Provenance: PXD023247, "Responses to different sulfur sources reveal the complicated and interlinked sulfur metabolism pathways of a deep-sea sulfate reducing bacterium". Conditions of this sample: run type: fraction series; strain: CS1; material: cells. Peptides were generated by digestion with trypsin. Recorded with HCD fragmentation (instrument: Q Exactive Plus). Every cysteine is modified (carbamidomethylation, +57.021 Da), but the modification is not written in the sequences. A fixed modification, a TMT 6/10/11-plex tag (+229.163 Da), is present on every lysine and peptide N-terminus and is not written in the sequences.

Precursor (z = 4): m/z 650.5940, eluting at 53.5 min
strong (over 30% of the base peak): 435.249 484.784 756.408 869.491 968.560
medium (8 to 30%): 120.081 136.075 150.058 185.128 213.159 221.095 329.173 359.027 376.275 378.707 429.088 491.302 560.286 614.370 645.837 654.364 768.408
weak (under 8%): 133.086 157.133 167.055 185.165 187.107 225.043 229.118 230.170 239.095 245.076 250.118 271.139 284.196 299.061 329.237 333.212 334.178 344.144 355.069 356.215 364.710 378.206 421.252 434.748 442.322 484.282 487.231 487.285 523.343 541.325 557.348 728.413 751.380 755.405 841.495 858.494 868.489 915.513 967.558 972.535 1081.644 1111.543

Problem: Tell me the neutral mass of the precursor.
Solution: 2598.347 Da, the result of (m/z minus 1.00728) times 4.

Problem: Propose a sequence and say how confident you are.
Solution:
* VIDGPFGGFNGVVEDVNYDK | 0.99

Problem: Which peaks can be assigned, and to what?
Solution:
* 376.275 = y1
* 491.302 = y2
* 654.364 = y3
* 768.408 = y4
* 1111.543 = y7
* 329.237 = b1
* 442.322 = b2
* 557.348 = b3
* 614.370 = b4
* 858.494 = b6
* 915.513 = b7
* 972.535 = b8
* 751.380 = y4-NH3
* 120.081 = imm F
* 136.075 = imm Y
* 230.170 = intact tag

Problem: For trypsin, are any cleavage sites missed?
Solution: It has none.

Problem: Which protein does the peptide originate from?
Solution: Transcription termination/antitermination protein NusG (nusG, A0A6P1ZHB7), residues 154 to 173.

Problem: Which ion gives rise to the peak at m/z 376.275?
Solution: Peak m/z 376.275 -> y1: the last residue (K), charge 1+.

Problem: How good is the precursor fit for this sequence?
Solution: The deviation from the calculated m/z of 650.5916 is +3.7 ppm.